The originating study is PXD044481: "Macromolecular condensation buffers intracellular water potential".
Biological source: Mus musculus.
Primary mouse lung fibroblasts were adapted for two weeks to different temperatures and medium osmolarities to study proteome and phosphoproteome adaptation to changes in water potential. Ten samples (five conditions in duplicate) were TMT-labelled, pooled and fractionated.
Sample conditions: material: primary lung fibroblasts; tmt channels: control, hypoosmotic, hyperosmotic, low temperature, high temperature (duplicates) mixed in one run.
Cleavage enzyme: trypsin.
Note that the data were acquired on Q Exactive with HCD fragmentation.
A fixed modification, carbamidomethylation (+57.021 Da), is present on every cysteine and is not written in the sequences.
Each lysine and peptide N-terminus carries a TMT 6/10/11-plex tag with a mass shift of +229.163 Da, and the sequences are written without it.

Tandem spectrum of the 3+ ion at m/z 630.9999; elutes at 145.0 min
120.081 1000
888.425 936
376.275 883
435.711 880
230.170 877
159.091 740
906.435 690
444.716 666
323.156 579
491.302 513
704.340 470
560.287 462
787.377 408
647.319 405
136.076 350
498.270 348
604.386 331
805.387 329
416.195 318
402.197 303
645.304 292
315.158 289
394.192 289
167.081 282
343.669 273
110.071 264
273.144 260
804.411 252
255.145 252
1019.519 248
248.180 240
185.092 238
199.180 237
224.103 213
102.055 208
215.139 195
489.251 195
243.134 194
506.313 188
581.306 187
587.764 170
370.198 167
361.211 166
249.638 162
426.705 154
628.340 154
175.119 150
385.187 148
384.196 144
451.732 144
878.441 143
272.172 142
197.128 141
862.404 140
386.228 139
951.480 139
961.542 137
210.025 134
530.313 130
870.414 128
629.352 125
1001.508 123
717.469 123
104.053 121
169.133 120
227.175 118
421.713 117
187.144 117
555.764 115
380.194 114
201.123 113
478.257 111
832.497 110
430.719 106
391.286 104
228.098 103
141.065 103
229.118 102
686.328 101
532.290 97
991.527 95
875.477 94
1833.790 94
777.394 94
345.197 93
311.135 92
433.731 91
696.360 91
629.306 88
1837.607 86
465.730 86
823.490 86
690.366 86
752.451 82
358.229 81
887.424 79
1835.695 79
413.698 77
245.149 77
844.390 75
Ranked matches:
- MHM(+15.99)WVEDLLDK (prob. 99%)
Mods: oxidation on M3
Elemental formula: C79[13C]8H137N17[15N]2O23S2
Precursor mass error: -0.3 ppm
Matched intensity: 29%
Organism: Mus musculus
Stretches of unproven order: none
Fragment ions: 376.275 [y1 +K], 491.302 [y2 +D], 604.386 [y3 +L], 717.469 [y4 +L], 832.497 [y5 +D], 961.542 [y6 +E], 361.211 [b1 +M], 498.270 [b2 +H], 249.638 [b2++], 645.304 [b3 +M(+15.99)], 323.156 [b3++], 416.195 [b4++ +W], 465.730 [b5++ +V], 587.764 [b7++ +ED], 581.306 [b3-CH4SO], 102.055 [E immonium], 104.053 [M immonium], 110.071 [H immonium], 159.091 [W immonium], 230.170 [cleaved tag]